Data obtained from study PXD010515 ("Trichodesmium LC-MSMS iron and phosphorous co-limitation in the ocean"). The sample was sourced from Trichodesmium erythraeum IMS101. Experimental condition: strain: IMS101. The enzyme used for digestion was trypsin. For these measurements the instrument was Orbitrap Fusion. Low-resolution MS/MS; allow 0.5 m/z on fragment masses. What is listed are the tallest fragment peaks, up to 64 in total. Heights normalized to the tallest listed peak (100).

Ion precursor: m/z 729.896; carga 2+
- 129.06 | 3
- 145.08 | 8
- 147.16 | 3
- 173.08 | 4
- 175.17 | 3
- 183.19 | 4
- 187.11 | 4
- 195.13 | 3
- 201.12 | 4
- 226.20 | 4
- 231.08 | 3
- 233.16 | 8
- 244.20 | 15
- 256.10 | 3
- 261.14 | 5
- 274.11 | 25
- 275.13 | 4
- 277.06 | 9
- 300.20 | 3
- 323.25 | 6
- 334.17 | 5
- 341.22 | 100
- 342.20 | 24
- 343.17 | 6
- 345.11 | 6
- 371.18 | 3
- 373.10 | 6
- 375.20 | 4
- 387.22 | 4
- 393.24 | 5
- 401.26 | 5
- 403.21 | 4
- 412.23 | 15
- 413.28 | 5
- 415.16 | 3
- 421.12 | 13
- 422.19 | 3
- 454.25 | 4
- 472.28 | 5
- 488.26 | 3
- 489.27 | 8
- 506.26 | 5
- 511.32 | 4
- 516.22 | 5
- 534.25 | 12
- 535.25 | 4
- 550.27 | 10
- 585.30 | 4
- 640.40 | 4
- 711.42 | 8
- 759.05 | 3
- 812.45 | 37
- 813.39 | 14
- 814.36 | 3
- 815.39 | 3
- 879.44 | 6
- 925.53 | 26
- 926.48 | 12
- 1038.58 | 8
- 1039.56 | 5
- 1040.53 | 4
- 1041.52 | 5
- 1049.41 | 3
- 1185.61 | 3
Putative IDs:
* SGEFLITAEVAPPK, 99%
Monoisotopic mass: 1457.7766 Da
Bonds covered: 12 of 13
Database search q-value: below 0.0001
Species: Trichodesmium erythraeum
Neutral mass: 1457.777 Da
Order taken from the database: S1-G2
Peak assignments:
- 129.06 | 3 y1-H2O+
- 145.08 | 8 b2+
- 147.16 | 3 y1+
- 173.08 | 4 unassigned
- 175.17 | 3 unassigned
- 183.19 | 4 unassigned
- 187.11 | 4 unassigned
- 195.13 | 3 unassigned
- 201.12 | 4 unassigned
- 226.20 | 4 y2-H2O+
- 231.08 | 3 unassigned
- 233.16 | 8 unassigned
- 244.20 | 15 y2+
- 256.10 | 3 b3-H2O+
- 261.14 | 5 unassigned
- 274.11 | 25 b3+
- 275.13 | 4 unassigned
- 277.06 | 9 unassigned
- 300.20 | 3 unassigned
- 323.25 | 6 y3-H2O+
- 334.17 | 5 unassigned
- 341.22 | 100 y3+
- 342.20 | 24 unassigned
- 343.17 | 6 unassigned
- 345.11 | 6 unassigned
- 371.18 | 3 unassigned
- 373.10 | 6 unassigned
- 375.20 | 4 unassigned
- 387.22 | 4 unassigned
- 393.24 | 5 a4+
- 401.26 | 5 unassigned
- 403.21 | 4 b4-H2O+
- 412.23 | 15 y4+
- 413.28 | 5 y4+ iso1
- 415.16 | 3 unassigned
- 421.12 | 13 b4+
- 422.19 | 3 b4+ iso1
- 454.25 | 4 unassigned
- 472.28 | 5 unassigned
- 488.26 | 3 unassigned
- 489.27 | 8 unassigned
- 506.26 | 5 a5+
- 511.32 | 4 y5+
- 516.22 | 5 b5-H2O+
- 534.25 | 12 b5+
- 535.25 | 4 b5+ iso1
- 550.27 | 10 unassigned
- 585.30 | 4 unassigned
- 640.40 | 4 y6+
- 711.42 | 8 y7+
- 759.05 | 3 unassigned
- 812.45 | 37 y8+
- 813.39 | 14 y8+ iso1
- 814.36 | 3 unassigned
- 815.39 | 3 unassigned
- 879.44 | 6 unassigned
- 925.53 | 26 y9+
- 926.48 | 12 y9+ iso1
- 1038.58 | 8 y10+
- 1039.56 | 5 y10+ iso1
- 1040.53 | 4 unassigned
- 1041.52 | 5 unassigned
- 1049.41 | 3 unassigned
- 1185.61 | 3 y11+